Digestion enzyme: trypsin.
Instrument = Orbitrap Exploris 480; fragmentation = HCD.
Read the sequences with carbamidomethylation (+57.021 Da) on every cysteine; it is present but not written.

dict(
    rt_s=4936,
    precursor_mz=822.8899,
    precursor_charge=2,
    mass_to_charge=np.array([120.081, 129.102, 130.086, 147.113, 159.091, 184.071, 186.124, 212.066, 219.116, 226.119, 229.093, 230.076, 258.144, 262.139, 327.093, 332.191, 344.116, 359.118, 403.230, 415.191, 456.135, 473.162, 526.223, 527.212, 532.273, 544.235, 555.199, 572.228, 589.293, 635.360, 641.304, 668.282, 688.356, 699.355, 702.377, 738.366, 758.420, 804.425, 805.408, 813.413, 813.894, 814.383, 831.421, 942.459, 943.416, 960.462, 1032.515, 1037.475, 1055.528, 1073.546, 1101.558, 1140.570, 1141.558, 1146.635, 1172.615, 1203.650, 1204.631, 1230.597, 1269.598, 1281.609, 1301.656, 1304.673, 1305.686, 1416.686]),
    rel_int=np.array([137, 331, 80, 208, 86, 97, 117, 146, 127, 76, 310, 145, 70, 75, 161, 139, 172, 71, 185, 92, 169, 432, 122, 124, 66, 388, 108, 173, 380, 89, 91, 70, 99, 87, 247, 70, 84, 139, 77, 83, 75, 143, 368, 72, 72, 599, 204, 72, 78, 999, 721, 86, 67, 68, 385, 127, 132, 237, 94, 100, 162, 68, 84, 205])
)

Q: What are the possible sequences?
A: NNDEVLEELGEAGQK (almost certain)

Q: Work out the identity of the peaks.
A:
mz,ion
1073.546,y10
960.462,y9
473.162,b4
544.235,a5
1172.615,y11
589.293,y6
831.421,y8
129.102,y1-H2O
229.093,b2
702.377,y7
147.113,y1
1416.686,y13
403.230,y4
572.228,b5
344.116,b3
456.135,b4-NH3
1301.656,y12
327.093,b3-NH3
212.066,b2-NH3
230.076,int ND
814.383,prec-NH3^2
332.191,y3
555.199,b5-NH3
813.413,y8-H2O
130.086,y1-NH3
1055.528,y10-H2O
942.459,y9-H2O
359.118,int NDE
258.144,y2-NH3
668.282,b6-NH3
532.273,y5